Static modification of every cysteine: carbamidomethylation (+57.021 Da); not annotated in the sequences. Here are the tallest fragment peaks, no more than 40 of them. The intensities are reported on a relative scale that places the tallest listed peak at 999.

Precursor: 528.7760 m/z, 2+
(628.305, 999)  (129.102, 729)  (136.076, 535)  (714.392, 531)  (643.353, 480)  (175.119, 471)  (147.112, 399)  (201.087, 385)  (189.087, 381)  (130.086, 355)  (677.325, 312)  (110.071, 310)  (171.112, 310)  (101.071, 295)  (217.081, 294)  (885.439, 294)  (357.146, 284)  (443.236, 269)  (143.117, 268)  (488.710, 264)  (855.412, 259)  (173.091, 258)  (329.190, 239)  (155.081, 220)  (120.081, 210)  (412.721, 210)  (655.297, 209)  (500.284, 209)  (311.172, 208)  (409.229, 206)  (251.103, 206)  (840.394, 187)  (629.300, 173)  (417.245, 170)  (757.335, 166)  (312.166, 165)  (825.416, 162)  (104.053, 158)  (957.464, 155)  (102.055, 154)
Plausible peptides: {"VDQASINPGR": "secure, 99%"}
Mass error: +1.4 ppm | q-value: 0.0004 | Observed mass: 1055.537 Da | Stretches of unproven order: D2-Q3, S5-I6
Assigned peaks: y7 (714.39), y6 (643.35), y1 (175.12), imm. Q (101.07), y4 (443.24), y3 (329.19), y8-H2O(2+) (412.72), y3-NH3 (312.17), b8 (825.42), y9 (957.46)

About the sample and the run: The origin of the sample is Sus scrofa domesticus. Digestion of the proteins employed trypsin. MS instrument: Q Exactive HF | fragmentation: HCD.